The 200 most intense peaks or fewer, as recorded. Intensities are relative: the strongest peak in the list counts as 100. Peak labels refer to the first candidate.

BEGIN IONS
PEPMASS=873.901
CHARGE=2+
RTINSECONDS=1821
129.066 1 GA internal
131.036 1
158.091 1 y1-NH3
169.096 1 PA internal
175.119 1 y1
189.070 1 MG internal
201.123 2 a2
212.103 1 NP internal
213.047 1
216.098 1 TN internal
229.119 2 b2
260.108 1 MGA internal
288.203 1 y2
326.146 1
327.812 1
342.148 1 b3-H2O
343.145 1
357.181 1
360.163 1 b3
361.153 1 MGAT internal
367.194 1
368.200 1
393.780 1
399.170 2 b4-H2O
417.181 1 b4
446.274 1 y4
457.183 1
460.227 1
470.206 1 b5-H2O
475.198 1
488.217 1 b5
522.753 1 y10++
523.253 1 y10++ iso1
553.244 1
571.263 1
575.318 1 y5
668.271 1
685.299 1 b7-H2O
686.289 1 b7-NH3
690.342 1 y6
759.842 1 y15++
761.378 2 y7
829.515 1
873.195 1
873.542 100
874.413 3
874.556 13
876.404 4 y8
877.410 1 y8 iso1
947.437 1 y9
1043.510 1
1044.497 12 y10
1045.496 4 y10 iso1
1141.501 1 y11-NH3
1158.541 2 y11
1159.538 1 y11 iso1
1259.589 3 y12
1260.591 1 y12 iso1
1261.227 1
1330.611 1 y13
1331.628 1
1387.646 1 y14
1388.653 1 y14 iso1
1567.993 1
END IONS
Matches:
1. EVMGATNPAN(deam)ADEGTIR, probability 99%
Molecular formula: C70H115N21O29S | Calculated mass: 1745.7890 Da | Share of listed intensity explained: 29% | Bond coverage: 14 of 16 | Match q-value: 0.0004 | Measured neutral mass: 1745.787 Da

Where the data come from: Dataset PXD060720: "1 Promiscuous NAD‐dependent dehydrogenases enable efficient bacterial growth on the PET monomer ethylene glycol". Biological source: Paracoccus denitrificans SD1. Protein cleavage by trypsin. The instrument was Orbitrap Exploris 480, and the fragmentation method was HCD.